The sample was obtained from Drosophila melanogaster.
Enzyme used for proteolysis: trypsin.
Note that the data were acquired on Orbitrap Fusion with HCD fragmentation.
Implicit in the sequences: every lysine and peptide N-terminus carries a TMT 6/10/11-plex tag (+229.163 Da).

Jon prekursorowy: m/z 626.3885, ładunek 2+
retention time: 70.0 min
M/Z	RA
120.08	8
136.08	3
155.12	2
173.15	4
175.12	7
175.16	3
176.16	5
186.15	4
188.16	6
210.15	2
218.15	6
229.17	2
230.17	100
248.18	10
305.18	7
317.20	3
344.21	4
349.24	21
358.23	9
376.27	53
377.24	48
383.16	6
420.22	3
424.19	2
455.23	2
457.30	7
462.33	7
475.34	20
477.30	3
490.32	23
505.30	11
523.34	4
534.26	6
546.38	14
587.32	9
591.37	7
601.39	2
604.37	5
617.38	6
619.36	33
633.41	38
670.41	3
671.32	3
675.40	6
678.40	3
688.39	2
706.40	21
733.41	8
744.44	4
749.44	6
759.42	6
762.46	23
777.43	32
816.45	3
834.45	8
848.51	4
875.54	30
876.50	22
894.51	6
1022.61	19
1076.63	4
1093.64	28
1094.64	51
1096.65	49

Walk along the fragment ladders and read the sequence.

For precursor m/z 626.3885 and charge 2+: neutral mass 1250.762 Da.

y series (read from the C-terminus; start 19.018, water plus a proton):
y1 376.27: +357.25 = K(+229.16)
y2 475.34: +99.07 = V
y3 546.38: +71.04 = A
y4 633.41: +87.03 = S
y5 762.46: +129.05 = E
y6 875.54: +113.08 = L/I
What is left from the last y ion to MH+: 376.23 = F with the terminal +229.16

In the b series, reading runs from the N-terminus and begins at a proton (1.007):
b1 377.24: +376.23 = F with the terminal +229.16
b2 490.32: +113.08 = L/I
b3 619.36: +129.04 = E
b4 706.40: +87.04 = S
b5 777.43: +71.03 = A
b6 876.50: +99.07 = V
From the end of the b ladder to the whole peptide (MH+, less water): 357.26 = K(+229.16)

The matching peptide is FLESAVK; 1250.764 Da is its calculated mass. The masses do not tell L from I, so that choice is not read from the ladders.

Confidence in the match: 0.99
Annotation: 230.17 intact tag, 376.27 y1, 377.24 b1, 633.41 y4, 619.36 b3, 777.43 b5, 875.54 y6, 762.46 y5, 490.32 b2, 876.50 b6, 706.40 b4, 349.24 a1, 475.34 y2, 546.38 y3, 120.08 imm. F, 591.37 a3, 462.33 a2, 749.44 a5, 759.42 b5-H2O, 617.38 precursor-H2O 2+, 848.51 a6, 744.44 y5-H2O, 678.40 a4, 688.39 b4-H2O